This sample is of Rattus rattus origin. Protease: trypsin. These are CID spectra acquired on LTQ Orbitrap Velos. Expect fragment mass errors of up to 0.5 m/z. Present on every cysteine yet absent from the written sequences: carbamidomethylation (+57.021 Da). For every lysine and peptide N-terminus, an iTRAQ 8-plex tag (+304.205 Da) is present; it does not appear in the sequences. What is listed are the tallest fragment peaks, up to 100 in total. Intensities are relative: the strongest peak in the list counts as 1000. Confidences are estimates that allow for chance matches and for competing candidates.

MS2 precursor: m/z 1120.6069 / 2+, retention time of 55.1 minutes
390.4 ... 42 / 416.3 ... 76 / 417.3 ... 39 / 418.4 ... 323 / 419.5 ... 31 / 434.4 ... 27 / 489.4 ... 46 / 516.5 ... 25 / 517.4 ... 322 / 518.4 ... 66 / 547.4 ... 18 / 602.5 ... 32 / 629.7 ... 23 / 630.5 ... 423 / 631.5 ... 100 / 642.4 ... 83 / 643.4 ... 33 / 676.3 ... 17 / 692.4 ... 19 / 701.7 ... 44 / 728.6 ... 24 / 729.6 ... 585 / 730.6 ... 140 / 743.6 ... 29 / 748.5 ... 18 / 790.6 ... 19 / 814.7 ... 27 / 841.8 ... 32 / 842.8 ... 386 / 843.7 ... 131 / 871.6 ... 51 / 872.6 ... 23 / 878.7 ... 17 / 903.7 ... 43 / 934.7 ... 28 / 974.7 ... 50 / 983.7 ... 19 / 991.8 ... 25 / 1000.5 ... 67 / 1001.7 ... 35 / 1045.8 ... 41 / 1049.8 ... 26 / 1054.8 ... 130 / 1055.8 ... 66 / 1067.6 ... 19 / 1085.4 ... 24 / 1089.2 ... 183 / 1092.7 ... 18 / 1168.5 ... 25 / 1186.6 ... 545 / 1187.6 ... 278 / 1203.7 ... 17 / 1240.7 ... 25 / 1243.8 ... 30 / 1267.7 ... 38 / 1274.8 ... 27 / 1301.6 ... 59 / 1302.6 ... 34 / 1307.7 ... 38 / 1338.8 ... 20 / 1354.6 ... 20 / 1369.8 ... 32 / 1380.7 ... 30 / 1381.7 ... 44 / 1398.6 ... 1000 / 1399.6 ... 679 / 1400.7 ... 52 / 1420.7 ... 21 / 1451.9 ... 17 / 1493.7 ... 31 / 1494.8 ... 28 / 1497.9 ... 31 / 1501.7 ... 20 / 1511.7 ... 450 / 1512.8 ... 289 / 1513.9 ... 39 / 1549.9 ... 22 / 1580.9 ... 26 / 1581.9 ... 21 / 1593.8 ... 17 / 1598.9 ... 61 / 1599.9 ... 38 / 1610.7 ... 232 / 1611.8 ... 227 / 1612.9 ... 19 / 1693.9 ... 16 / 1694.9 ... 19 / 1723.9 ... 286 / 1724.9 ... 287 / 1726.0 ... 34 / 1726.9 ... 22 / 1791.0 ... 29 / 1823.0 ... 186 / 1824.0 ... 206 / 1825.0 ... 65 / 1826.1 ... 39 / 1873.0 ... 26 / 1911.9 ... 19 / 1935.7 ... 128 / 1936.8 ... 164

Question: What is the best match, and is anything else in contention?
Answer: LVLVLPDGEEQTPESPGR
Conf.: high

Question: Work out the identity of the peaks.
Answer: 390.4 (a1) | 416.3 (y4) | 418.4 (b1) | 419.5 (b1+i) | 489.4 (a2) | 517.4 (b2) | 518.4 (b2+i) | 602.5 (a3) | 630.5 (b3) | 631.5 (b3+i) | 642.4 (y6) | 643.4 (y6+i) | 701.7 (a4) | 729.6 (b4) | 730.6 (b4+i) | 814.7 (a5) | 842.8 (b5) | 843.7 (b5+i) | 871.6 (y8) | 872.6 (y8+i) | 1000.5 (y9) | 1001.7 (y9+i) | 1054.8 (b7) | 1055.8 (b7+i) | 1168.5 (y11-H2O) | 1186.6 (y11) | 1187.6 (y11+i) | 1240.7 (b9) | 1301.6 (y12) | 1302.6 (y12+i) | 1369.8 (b10) | 1380.7 (y13-H2O) | 1381.7 (y13-NH3) | 1398.6 (y13) | 1399.6 (y13+i) | 1493.7 (y14-H2O) | 1494.8 (y14-H2O+i) | 1497.9 (b11) | 1511.7 (y14) | 1512.8 (y14+i) | 1580.9 (b12-H2O) | 1593.8 (y15-NH3) | 1598.9 (b12) | 1599.9 (b12+i) | 1610.7 (y15) | 1611.8 (y15+i) | 1723.9 (y16) | 1724.9 (y16+i) | 1823.0 (y17) | 1824.0 (y17+i) | 1825.0 (b14) | 1826.1 (b14+i)

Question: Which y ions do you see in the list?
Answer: y4, y6, y8, y9, y11, y12, y13, y14, y15, y16 and y17.

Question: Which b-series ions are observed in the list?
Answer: b1, b2, b3, b4, b5, b7, b9, b10, b11, b12 and b14.